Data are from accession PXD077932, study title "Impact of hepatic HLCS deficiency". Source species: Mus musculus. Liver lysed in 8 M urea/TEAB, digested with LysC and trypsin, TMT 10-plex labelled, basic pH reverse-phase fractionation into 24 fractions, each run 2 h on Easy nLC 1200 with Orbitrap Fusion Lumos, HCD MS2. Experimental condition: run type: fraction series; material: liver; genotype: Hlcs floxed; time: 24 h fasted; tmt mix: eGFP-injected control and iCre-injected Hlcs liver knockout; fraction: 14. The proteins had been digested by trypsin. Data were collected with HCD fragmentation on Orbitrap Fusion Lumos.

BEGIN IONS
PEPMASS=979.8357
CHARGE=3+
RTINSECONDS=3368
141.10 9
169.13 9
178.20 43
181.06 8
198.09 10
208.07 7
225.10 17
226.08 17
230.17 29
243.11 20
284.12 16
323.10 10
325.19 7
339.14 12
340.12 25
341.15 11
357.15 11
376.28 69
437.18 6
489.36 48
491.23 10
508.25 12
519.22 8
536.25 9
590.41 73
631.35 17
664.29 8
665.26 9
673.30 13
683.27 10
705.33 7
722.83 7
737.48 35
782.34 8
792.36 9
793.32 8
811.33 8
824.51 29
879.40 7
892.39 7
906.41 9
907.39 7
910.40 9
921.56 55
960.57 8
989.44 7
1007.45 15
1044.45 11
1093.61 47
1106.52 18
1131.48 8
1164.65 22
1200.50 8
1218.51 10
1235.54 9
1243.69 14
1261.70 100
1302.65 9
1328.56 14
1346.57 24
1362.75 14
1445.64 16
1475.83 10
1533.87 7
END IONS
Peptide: QNNPVQNEHSSQVLTPADGPSFTLK[+229.1629], probability 0.99
Formula: C124[13C]4H202N35[15N]O43; Monoisotopic mass: 2936.4831 Da; Backbone bonds with an ion: 14 of 24; Protein: Cordon-bleu protein-like 1 (Cobll1, Q3UMF0); Protein positions: 1187-1211
Peak identities: y10+ 1261.70 | y3+ 590.41 | y1+ 376.28 | y6+ 921.56 | y2+ 489.36 | y8+ 1093.61 | y4+ 737.48 | cleaved tag 230.17 | y5+ 824.51 | b3-NH3+ 340.12 | b12-NH3+ 1346.57 | y9+ 1164.65 | b2+ 243.11 | b2-H2O+ 225.10 | b2-NH3+ 226.08 | y10++ 631.35 | internal-PAD 284.12 | b13-NH3+ 1445.64 | y11+ 1362.75 | y10-H2O+ 1243.69 | b12-H2O++ 673.30 | b3-H2O+ 339.14 | b3+ 357.15 | internal-PADG 341.15 | b9-NH3+ 1044.45 | y12+ 1475.83 | b11-NH3+ 1218.51 | b8-H2O+ 906.41 | b11+ 1235.54 | b5-NH3+ 536.25 | y7-H2O+ 960.57 | b10-NH3+ 1131.48 | internal-PVQ 325.19 | internal-PVQNEH 705.33 | b8-NH3+ 907.39 | b13-H2O++ 722.83 | b4-NH3+ 437.18